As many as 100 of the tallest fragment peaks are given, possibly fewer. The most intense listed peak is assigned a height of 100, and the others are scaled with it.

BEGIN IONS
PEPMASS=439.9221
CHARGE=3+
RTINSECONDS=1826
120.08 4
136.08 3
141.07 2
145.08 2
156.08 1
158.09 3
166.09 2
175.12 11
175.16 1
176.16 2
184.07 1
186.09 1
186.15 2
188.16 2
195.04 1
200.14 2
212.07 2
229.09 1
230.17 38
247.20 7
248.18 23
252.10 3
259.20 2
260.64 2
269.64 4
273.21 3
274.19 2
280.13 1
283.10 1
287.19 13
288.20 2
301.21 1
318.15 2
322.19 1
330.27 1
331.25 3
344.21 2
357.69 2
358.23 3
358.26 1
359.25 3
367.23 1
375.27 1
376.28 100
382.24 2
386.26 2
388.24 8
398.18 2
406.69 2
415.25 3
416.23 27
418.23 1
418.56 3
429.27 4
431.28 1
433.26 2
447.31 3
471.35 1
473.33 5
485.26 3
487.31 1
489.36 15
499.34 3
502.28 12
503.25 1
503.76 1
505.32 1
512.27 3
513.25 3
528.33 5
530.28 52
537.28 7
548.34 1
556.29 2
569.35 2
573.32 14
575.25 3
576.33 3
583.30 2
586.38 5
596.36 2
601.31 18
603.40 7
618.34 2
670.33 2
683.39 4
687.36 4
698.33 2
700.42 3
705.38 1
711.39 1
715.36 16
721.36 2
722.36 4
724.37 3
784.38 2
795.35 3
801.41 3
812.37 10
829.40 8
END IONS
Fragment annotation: y1 +K(+229.16) (376.28) | y2 +I (489.36) | y3 +N (603.40) | b1 +(+229.16)-G (287.19) | b2 +E (416.23) | b3 +N (530.28) | b4 +A (601.31) | b5 +N (715.36) | b6 +N (829.40) | y1-H2O (358.26) | y1-NH3 (359.25) | y2-H2O (471.35) | y3-NH3 (586.38) | y4-NH3 (700.42) | b3-H2O (512.27) | b3-NH3 (513.25) | b4-H2O (583.30) | b5-NH3 (698.33) | b6-NH3 (812.37) | a1 (259.20) | a2 (388.24) | a3 (502.28) | a4 (573.32) | a5 (687.36) | a6 (801.41) | int(NA-CO) (158.09) | int(NA) (186.09) | int(NN) (229.09) | whole tag (230.17)
Candidates:
1) (+229.16)-GENANNIK(+229.16) (confidence 99%)
Molecular formula: C50[13C]8H98N14[15N]2O18 | Backbone bonds with an ion: 7 of 7 | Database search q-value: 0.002 | Protein's organism: Drosophila melanogaster | Precursor neutral mass: 1316.744 Da | Residues whose order the peaks leave open: none

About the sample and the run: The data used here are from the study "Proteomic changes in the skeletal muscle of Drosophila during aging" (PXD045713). organism=Drosophila melanogaster. For digestion, trypsin was used. Peptides were fragmented with HCD and the spectra were recorded on Orbitrap Fusion.